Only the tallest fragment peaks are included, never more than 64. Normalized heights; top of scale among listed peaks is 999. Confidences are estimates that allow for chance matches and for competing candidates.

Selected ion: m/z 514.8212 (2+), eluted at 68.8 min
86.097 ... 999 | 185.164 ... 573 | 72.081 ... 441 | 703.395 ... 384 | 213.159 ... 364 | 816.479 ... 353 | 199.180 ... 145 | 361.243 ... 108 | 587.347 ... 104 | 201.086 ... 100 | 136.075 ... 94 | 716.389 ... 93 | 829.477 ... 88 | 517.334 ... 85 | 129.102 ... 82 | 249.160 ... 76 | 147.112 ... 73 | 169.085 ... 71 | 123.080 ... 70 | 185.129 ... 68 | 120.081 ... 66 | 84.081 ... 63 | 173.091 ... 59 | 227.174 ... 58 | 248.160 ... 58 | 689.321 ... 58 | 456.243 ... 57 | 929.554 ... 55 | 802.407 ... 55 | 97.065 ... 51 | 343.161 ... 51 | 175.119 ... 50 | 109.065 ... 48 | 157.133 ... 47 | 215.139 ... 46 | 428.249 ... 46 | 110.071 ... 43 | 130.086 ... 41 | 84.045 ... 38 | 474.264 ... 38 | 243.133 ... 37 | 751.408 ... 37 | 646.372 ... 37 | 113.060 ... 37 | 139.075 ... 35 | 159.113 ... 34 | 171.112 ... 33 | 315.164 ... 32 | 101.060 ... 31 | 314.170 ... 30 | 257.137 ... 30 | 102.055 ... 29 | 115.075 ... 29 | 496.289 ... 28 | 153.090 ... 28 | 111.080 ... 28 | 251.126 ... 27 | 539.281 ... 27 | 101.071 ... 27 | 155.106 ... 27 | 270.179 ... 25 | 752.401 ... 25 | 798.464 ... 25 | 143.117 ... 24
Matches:
1) VLIGEGVLTK (0.95)
Elemental formula: C47H85N11O14
Mass error: +0.1 ppm
Cleavages seen: 8 of 9
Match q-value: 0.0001
Order not shown by the fragments: G6-V7
Matched peaks: 72.081 [imm. V], 84.045 [imm. E-18], 84.081 [imm. K-17], 86.097 [imm. L/I], 102.055 [imm. E], 129.102 [y_1-18], 130.086 [y_1-17], 143.117 [int IG-28], 147.112 [y_1], 171.112 [int IG], 185.164 [a_2], 199.180 [int LI-28], 213.159 [b_2], 215.139 [int LT], 227.174 [int LI], 248.160 [y_2], 270.179 [int GVL], 343.161 [int GEGV], 361.243 [y_3], 517.334 [y_5], 646.372 [y_6], 703.395 [y_7], 798.464 [y_8-18], 816.479 [y_8], 929.554 [y_9]

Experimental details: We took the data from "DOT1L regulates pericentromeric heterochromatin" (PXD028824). Organism: Mus musculus. HA-DOT1L co-immunoprecipitation from mouse ESCs, eluate run on 1D SDS-PAGE, gel band in-gel trypsin digested; nanoACQUITY UPLC C18 nanoLC coupled to Q Exactive Plus, HCD data-dependent MS/MS. Sample details: material: embryonic stem cells. The protease here was trypsin. The instrument was Q Exactive Plus.